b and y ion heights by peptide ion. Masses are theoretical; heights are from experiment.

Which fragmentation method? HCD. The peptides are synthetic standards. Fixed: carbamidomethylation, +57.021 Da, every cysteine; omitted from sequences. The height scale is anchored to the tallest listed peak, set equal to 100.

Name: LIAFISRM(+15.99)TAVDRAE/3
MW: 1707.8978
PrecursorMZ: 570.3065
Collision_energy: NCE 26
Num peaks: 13
227.1754 25 b2
298.2125 7 b3
375.1987 2 y3
445.2809 2 b4
490.2256 1 y4
532.7613 1 y9(2+)
576.2773 9 y10(2+)
589.2940 3 y5
632.8193 14 y11(2+)
660.3311 1 y6
706.3536 20 y12(2+)
741.8721 100 y13(2+)
798.4141 6 y14(2+)

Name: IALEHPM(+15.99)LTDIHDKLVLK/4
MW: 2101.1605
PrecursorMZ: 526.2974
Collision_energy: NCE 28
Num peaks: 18
147.1128 7 y1
185.1284 16 b2
260.1969 3 y2
426.7687 7 y7(2+)
483.3108 32 y8(2+)
513.6252 8 y13(3+)
559.3115 9 y14(3+)
564.3140 2 b5
569.2841 1 b10(2+)
600.4443 3 y5
602.3257 6 y15(3+)
640.0204 53 y16(3+)
663.6995 100 y17(3+)
715.4713 5 y6
769.9342 15 y13(2+)
838.4636 4 y14(2+)
852.5302 2 y7
921.9927 5 b16(2+)

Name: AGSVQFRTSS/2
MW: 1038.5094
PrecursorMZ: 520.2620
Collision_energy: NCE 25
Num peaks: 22
106.0499 2 y1
129.0659 6 b2
193.0819 6 y2
216.0979 19 b3
294.1296 4 y3
315.1663 16 b4
363.1825 10 y6(2+)
373.7008 2 b7(2+)
412.7167 13 y7(2+)
443.2249 7 b5
450.2307 24 y4
456.2327 10 y8(2+)
467.7407 10 b9(2+)
484.7434 6 y9(2+)
597.2991 64 y5
725.3577 100 y6
746.3944 10 b7
824.4261 13 y7
847.4421 6 b8
911.4581 8 y8
934.4741 2 b9
968.4796 6 y9

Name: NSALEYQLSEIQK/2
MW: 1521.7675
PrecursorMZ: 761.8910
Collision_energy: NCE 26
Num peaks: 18
147.1128 16 y1
202.0822 52 b2
273.1194 83 b3
275.1714 13 y2
386.2034 31 b4
388.2554 12 y3
515.2460 18 b5
517.2980 16 y4
604.3301 33 y5
678.3093 5 b6
717.4141 32 y6
806.3679 6 b7
845.4727 38 y7
1008.5360 94 y8
1137.5786 100 y9
1248.6107 7 b11
1250.6627 59 y10
1321.6998 26 y11

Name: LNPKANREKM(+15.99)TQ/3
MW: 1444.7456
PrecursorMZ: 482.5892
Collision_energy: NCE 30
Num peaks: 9
147.0764 5 y1
228.1343 23 b2
248.1241 4 y2
497.2427 5 y8(2+)
561.2902 7 y9(2+)
609.8166 100 y10(2+)
650.3455 2 b11(2+)
666.8381 7 y11(2+)
993.4782 3 y8

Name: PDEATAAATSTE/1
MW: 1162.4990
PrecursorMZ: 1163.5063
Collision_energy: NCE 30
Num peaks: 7
213.0870 19 b2
342.1296 66 b3
413.1667 100 b4
514.2144 38 b5
585.2515 45 b6
656.2886 61 b7
727.3257 31 b8

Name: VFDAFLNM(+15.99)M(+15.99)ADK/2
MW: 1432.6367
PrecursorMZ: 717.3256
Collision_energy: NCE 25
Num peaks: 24
147.1128 8 y1
247.1441 52 b2
262.1397 13 y2
333.1768 8 y3
362.1711 70 b3
433.2082 44 b4
480.2122 9 y4
501.2252 9 y8(2+)
536.7437 5 y9(2+)
580.2766 26 b5
594.2572 12 y10(2+)
627.2477 17 y5
667.7914 24 y11(2+)
693.3607 15 b6
741.2906 92 y6
807.4036 4 b7
854.3746 100 y7
954.4390 2 b8
1001.4431 82 y8
1072.4802 43 y9
1172.5115 5 b10
1187.5071 98 y10
1287.5385 3 b11
1334.5756 6 y11

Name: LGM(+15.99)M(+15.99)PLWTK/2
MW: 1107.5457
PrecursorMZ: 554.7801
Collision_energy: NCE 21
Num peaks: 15
147.1128 25 y1
171.1128 17 b2
248.1605 50 y2
318.1482 25 b3
434.2398 33 y3
465.1836 42 b4
469.7274 100 y7(2+)
498.2381 58 y8(2+)
644.3766 75 y5
675.3204 17 b6
791.4120 42 y6
861.3997 33 b7
938.4474 8 y7
962.4474 17 b8
995.4689 33 y8

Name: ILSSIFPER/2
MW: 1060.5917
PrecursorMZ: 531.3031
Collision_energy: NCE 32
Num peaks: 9
175.1190 5 y1
227.1754 21 b2
314.2074 3 b3
401.2143 12 y3
548.2827 26 y4
661.3668 9 y5
748.3988 15 y6
835.4308 100 y7
948.5149 12 y8

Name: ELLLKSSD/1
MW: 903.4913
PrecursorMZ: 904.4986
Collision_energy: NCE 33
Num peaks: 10
243.1339 97 b2
308.1089 2 y3
356.2180 100 b3
436.2038 67 y4
469.3021 15 b4
549.2878 27 y5
597.3970 4 b5
662.3719 8 y6
684.4291 19 b6
771.4611 3 b7

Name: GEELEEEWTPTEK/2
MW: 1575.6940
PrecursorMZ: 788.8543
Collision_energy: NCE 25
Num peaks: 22
147.1128 5 y1
187.0713 32 b2
276.1554 5 y2
316.1139 49 b3
377.2031 4 y3
429.1980 20 b4
474.2558 100 y4
558.2406 17 b5
574.7590 1 y9(2+)
575.3035 50 y5
631.3010 4 y10(2+)
687.2832 13 b6
695.8223 7 y11(2+)
761.3828 44 y6
816.3257 14 b7
890.4254 37 y7
1002.4051 16 b8
1019.4680 61 y8
1103.4528 24 b9
1148.5106 58 y9
1261.5947 20 y10
1390.6372 5 y11

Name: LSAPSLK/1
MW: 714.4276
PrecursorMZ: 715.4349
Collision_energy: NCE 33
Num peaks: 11
147.1128 6 y1
201.1234 3 b2
260.1969 15 y2
272.1605 2 b3
347.2289 10 y3
369.2133 4 b4
444.2816 100 y4
456.2453 5 b5
515.3188 23 y5
569.3293 3 b6
602.3508 11 y6